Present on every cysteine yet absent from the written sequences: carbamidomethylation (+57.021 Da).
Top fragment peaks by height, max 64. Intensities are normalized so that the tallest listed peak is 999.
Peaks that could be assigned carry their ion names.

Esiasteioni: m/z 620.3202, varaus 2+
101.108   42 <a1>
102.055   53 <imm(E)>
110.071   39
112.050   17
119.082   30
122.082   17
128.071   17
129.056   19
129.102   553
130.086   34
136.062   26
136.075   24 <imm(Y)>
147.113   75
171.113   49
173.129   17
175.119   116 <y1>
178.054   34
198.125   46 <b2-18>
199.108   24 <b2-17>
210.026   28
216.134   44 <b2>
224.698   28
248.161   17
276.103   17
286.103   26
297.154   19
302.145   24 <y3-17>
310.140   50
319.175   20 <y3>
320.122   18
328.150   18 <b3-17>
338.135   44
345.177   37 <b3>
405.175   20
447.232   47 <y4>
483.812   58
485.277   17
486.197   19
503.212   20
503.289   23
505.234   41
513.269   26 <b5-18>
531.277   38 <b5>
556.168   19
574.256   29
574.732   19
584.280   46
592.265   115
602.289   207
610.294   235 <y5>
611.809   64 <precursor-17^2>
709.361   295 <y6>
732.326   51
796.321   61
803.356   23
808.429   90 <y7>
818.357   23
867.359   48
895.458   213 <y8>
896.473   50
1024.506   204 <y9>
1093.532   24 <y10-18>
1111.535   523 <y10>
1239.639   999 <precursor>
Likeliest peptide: KSESVVYQGSR
Reliability: 0.99
Modified residues: none
Theoretical neutral mass: 1238.6255 Da
Explained intensity: 61%
Backbone bonds with an ion: 9 of 10
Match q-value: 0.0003
From protein: Protein disulfide-isomerase (PDI1, P17967)
Protein positions: 461-471
Observed mass: 1238.626 Da
Order taken from the database: G9-S10

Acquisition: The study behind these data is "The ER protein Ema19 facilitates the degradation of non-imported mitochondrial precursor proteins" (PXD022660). Species in the dataset: Chlamydomonas reinhardtii and Saccharomyces cerevisiae. Sample details: material: cell lysate; medium: full medium with 2% glucose; extract: GFP-Trap co-immunoprecipitation, on-bead tryptic digest. Peptides were generated by digestion with trypsin. MS/MS acquired on Q Exactive HF. The software merged each recognised isotope cluster into one peak at charge 1.